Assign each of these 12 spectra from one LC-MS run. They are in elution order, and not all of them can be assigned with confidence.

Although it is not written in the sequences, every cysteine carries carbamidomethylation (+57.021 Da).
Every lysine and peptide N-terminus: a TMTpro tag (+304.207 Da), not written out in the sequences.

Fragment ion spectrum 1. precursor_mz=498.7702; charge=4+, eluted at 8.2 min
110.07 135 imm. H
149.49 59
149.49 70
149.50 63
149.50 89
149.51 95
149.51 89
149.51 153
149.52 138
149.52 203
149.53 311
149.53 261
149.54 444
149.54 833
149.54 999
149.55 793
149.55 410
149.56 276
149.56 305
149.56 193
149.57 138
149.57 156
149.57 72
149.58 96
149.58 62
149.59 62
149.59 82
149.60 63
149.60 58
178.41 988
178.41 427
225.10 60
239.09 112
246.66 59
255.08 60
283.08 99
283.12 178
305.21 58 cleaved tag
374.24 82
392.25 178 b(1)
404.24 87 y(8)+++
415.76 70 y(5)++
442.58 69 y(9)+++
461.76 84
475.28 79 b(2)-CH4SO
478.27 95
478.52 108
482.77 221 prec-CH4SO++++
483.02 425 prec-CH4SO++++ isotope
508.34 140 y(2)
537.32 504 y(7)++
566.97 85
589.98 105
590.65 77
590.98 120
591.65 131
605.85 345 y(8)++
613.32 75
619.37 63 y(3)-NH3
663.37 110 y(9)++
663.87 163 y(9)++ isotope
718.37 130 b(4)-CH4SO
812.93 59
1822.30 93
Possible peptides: {"SM[Oxidation]QDHSRPPQGK": "80%"}
Observed mass: 1991.052 Da

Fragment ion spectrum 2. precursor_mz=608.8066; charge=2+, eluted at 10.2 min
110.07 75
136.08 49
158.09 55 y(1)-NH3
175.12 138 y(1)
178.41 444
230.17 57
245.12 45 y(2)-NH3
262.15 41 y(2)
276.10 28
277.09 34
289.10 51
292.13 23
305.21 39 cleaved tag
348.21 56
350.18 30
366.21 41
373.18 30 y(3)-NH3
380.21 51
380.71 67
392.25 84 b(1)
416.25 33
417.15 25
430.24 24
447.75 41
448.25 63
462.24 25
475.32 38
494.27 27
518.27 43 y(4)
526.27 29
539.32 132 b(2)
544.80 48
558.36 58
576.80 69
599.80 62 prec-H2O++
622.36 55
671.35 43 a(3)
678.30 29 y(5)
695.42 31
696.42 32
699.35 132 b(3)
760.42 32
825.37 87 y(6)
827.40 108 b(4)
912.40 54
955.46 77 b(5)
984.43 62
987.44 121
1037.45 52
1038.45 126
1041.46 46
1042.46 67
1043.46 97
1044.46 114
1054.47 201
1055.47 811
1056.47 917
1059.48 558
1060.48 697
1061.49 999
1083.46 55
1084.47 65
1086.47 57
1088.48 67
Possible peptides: {"SFCQQSR": "90%"}
Mods: only the fixed ones
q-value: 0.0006
From protein: Glycogen [starch] synthase, muscle (GYS1, P13807)
Observed mass: 1215.599 Da
Order not fixed by the main ion series: none

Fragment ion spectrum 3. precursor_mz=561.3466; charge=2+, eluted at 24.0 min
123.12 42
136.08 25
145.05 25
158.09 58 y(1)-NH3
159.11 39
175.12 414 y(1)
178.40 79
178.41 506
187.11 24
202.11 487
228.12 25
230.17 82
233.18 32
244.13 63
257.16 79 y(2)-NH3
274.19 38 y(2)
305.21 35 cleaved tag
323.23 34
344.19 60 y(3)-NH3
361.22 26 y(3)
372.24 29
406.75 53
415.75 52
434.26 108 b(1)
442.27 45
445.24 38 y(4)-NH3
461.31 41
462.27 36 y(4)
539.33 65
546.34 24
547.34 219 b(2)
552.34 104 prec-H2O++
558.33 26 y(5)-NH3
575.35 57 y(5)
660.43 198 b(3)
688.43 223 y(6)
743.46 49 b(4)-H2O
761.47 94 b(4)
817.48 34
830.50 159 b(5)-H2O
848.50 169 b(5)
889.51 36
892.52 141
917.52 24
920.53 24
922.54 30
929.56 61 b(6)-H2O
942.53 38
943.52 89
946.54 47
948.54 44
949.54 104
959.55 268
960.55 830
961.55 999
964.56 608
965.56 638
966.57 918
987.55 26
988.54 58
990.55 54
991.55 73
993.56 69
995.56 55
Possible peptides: {"ELLTSVR": "99%"}
Mods: only the fixed ones
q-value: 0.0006
From protein: Nck-associated protein 1 (NCKAP1, Q9Y2A7)
Observed mass: 1120.679 Da
Order not fixed by the main ion series: none

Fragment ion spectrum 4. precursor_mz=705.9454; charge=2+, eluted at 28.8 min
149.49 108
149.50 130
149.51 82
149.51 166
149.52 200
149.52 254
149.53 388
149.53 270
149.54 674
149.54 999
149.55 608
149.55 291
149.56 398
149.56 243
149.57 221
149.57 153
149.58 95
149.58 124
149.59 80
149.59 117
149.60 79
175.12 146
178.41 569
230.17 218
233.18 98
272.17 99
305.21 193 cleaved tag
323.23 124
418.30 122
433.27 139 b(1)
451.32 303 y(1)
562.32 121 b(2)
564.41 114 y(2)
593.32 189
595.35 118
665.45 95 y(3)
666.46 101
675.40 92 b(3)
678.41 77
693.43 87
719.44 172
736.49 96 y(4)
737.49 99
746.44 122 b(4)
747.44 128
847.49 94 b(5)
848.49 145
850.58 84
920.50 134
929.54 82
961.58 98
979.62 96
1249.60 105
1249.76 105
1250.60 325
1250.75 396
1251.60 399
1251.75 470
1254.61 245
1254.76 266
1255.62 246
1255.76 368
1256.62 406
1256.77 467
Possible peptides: {"QELATLK": "85%"}
Mods: only the fixed ones
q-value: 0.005
From protein: General vesicular transport factor p115 (USO1, O60763)
Observed mass: 1409.876 Da
Order not fixed by the main ion series: none

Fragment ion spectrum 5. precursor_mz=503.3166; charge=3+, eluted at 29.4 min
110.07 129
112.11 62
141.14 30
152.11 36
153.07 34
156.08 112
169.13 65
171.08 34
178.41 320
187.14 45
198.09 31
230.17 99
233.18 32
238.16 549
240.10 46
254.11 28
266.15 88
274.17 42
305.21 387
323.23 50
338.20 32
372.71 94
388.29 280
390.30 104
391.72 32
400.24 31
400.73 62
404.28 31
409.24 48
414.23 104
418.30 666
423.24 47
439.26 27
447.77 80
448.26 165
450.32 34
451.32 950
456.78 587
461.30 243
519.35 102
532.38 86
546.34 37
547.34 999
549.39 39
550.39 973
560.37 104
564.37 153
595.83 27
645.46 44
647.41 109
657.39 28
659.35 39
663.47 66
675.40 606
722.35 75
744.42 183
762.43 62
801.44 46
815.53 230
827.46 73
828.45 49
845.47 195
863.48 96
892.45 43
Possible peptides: no confident match
Observed mass: 1506.928 Da

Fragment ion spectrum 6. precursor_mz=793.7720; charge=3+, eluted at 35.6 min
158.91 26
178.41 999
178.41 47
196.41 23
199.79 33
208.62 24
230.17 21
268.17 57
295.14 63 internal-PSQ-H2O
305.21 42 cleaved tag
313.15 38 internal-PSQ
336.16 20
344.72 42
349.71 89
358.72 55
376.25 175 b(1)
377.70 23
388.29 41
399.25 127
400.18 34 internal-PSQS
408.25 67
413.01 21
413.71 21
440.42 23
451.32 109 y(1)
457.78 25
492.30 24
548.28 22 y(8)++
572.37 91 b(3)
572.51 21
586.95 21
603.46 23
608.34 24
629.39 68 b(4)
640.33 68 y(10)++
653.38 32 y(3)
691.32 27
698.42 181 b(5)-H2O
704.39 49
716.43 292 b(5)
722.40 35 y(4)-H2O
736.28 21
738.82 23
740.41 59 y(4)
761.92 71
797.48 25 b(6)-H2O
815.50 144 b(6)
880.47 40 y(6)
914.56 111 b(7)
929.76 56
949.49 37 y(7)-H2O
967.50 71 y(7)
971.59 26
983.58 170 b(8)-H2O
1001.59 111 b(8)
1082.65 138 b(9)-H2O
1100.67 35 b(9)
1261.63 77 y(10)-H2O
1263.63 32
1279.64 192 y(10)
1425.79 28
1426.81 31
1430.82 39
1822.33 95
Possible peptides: {"APVGSVVSVPSQSS[Dehydrated]ASSDK": "60%", "APVGSVVSVPSQSSAS[Dehydrated]SDK": "15%", "APVGSVVSVPSQS[Dehydrated]SASSDK": "10%"}
Same sequence; the site is what is uncertain.
From protein: Arf-GAP domain and FG repeat-containing protein 1 (AGFG1, P52594)
Observed mass: 2378.294 Da

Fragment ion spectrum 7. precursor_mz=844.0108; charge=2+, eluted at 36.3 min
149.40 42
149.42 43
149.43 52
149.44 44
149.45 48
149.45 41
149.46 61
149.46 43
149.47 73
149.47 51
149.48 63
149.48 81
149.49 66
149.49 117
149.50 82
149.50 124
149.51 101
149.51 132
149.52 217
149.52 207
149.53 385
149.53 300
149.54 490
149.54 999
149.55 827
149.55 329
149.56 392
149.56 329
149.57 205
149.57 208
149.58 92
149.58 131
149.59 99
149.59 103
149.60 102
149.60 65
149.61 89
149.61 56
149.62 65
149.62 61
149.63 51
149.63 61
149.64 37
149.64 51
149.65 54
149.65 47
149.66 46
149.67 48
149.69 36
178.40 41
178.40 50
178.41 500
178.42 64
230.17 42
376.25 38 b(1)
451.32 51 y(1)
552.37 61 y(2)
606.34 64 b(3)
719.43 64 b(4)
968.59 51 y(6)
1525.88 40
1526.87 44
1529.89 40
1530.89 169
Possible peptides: {"ATEITTTITK": "60%"}
Observed mass: 1686.007 Da

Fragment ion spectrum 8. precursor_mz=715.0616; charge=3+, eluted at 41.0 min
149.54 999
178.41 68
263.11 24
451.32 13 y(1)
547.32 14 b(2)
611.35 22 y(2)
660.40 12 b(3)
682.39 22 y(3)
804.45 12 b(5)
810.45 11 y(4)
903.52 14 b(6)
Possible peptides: {"NQIGSVTESLQACK": "65%", "NQIGSVTESIQACK": "25%"}
The I/L forms fit the peaks equally well.
Observed mass: 2142.163 Da

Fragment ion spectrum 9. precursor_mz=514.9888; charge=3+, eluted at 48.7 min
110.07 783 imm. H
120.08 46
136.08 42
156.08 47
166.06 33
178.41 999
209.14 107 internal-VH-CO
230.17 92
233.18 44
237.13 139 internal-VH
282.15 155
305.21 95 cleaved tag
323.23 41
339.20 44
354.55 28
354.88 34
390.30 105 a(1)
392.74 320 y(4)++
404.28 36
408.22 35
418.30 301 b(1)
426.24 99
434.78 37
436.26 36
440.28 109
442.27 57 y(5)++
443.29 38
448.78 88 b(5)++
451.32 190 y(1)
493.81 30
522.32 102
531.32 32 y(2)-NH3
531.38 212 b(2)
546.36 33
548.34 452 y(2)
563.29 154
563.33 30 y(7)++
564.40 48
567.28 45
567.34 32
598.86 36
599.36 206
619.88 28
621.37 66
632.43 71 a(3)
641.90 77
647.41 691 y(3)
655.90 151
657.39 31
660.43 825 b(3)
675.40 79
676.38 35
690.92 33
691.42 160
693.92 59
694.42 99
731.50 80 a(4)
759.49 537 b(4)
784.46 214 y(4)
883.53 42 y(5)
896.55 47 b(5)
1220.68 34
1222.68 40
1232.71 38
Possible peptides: {"ILEVHVD[Dehydrated]K": "90%"}
Mods: dehydration on D7
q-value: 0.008
From protein: DnaJ homolog subfamily A member 2 (DNAJA2, O60884)
Observed mass: 1541.945 Da
Order not fixed by the main ion series: none

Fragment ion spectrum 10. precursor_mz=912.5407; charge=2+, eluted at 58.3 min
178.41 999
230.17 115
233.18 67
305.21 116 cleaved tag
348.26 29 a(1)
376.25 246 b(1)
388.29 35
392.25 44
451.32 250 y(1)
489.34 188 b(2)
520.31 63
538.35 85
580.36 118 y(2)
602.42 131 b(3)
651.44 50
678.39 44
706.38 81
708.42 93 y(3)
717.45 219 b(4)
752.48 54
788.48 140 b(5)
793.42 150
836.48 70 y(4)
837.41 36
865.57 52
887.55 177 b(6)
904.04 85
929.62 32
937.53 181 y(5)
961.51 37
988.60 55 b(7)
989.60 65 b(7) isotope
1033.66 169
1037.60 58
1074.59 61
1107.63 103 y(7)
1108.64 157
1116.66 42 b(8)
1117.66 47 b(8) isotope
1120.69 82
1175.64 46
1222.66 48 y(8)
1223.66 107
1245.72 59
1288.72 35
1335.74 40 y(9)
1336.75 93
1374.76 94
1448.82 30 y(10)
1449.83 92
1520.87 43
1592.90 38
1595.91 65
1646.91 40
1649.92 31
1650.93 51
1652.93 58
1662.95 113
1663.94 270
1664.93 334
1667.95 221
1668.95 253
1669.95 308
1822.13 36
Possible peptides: {"ALLDAVTQQEK": "99%"}
Mods: only the fixed ones
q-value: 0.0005
From protein: NHL repeat-containing protein 2 (NHLRC2, Q8NBF2)
Observed mass: 1823.067 Da
Order not fixed by the main ion series: none

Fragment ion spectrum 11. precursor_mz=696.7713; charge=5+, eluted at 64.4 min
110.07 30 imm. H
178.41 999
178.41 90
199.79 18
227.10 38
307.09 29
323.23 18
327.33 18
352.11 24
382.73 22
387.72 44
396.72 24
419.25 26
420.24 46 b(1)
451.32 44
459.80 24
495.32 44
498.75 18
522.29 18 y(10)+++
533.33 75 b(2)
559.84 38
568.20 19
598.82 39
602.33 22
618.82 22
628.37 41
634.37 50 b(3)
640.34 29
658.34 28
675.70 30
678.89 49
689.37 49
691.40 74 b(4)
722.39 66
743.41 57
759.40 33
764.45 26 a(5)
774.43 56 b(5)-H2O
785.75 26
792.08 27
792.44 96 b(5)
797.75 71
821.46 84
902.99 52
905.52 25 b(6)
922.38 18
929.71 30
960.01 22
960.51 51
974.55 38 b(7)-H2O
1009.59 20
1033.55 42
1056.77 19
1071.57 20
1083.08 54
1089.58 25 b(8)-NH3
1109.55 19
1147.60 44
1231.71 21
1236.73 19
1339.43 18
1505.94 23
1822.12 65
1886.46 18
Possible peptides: {"DITGTLSNPEVFNYGVETHEAYKQR with an M+3 precursor": "85%"}
Mods: only the fixed ones
From protein: Ribosyldihydronicotinamide dehydrogenase [quinone] (NQO2, P16083)
Observed mass: 3478.820 Da (M+3 peak)
Order not fixed by the main ion series: S7-G15, V16-R25

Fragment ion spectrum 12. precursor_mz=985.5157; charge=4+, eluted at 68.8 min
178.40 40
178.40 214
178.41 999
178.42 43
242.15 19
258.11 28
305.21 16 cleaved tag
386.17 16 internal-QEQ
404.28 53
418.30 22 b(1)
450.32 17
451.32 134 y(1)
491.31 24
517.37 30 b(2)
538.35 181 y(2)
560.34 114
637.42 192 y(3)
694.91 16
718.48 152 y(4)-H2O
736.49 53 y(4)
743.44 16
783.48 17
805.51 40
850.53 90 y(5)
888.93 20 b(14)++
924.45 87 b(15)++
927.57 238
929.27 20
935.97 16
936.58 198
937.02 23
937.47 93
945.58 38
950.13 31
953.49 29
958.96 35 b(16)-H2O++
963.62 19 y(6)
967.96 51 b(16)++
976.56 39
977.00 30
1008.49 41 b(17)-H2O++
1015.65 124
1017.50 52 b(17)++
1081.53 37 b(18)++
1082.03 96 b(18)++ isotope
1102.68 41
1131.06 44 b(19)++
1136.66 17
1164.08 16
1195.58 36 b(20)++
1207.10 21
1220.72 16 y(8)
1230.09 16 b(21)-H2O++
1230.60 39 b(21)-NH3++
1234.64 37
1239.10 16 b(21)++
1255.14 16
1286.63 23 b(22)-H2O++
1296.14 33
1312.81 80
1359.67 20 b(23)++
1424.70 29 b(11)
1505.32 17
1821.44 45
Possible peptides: {"LVSSSNAM[Oxidation]ENASHQASVQVESLQEQLNVVSK with an M+1 precursor": "98%"}
Mods: oxidation on M8
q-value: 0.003
From protein: Thyroid receptor-interacting protein 11 (TRIP11, Q15643)
Observed mass: 3938.034 Da (M+1 peak)
Order not fixed by the main ion series: S3-A11, S12-Q14, L22-Q23, E24-Q25

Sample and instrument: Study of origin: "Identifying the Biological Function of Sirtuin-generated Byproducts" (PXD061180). organism=Homo sapiens. Sample details: strain: HCT116; material: cell lysate; extract: soluble fraction after 48-58 °C heat gradient; multiplexed treatments: water control, O-acetyl-ADP-ribose, ADP-ribose, nicotinamide, NAD, AMP (1 mM each). The peptides come from proteins digested with trypsin. Run on Orbitrap Fusion Lumos, fragmented with HCD.